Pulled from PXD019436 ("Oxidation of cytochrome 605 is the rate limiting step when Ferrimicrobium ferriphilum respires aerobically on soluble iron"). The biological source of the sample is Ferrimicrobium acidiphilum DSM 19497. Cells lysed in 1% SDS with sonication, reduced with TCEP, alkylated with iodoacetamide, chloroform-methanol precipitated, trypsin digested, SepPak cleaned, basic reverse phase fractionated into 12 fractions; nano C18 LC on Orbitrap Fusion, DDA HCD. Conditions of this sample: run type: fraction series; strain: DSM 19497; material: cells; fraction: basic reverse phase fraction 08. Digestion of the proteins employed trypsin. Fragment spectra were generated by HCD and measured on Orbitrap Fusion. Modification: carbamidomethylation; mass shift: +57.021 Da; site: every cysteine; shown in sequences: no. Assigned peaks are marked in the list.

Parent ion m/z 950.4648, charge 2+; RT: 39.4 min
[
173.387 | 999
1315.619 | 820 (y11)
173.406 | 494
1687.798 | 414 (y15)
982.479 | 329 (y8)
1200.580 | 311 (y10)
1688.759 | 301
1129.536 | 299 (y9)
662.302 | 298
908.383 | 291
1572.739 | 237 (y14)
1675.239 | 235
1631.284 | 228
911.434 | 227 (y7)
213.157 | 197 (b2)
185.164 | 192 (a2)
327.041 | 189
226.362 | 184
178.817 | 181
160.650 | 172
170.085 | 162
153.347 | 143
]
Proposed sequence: LVDSGIDAFAYETLEEK, 90%